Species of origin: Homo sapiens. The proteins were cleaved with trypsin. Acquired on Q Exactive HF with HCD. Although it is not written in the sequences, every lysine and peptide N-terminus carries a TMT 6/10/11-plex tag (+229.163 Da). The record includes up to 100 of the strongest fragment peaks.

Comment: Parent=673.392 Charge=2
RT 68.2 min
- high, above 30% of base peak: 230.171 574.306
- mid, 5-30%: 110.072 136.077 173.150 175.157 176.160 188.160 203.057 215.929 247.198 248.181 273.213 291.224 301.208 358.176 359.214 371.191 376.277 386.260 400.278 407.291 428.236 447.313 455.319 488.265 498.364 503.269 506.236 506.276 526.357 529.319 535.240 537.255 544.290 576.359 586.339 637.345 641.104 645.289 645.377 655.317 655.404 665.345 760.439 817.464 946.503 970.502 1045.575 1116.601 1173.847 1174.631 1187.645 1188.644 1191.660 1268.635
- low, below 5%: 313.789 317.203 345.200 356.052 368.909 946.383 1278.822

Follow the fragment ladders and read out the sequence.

In neutral form, the 2+ precursor at m/z 673.392 has a mass of 1344.769 Da.

y series from the C-terminal end, starting value H2O + H+ (19.018):
y1 376.277: +357.259 = K(+229.16)
y2 447.313: +71.036 = A
y3 576.359: +129.046 = E
y5 760.439: +184.080 = a gap that could be P + S
y6 817.464: +57.025 = G
y7 946.503: +129.039 = E
y8 1045.575: +99.072 = V
How far from the last y ion to MH+? 300.20 = A with the terminal +229.16

With a proton (1.007) as the starting point, the b ladder from the N-terminus reads:
b1 301.208: +300.201 = A with the terminal +229.16
b2 400.278: +99.070 = V
b3 529.319: +129.041 = E
b4 586.339: +57.020 = G
b ion 970.502: +384.163 = a gap of unknown composition
Gap from the last b ion to MH+ - H2O: 357.26 = K(+229.16)

The steps fix AVEG<184.080>EAK, where a mass stands for residues that they leave open.

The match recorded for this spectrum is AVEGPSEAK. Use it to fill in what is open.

184.080: PS, 184.085 by calculation
The peptide's calculated mass is 1344.765 Da.

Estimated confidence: very high, 99%
Fragment ions: 230.171: whole tag; 301.208: b1; 273.213: a1; 529.319: b3; 817.464: y6; 400.278: b2; 447.313: y2; 576.359: y3; 376.277: y1; 1045.575: y8; 645.377: y4-H2O; 586.339: b4; 946.503: y7; 760.439: y5; 970.502: b8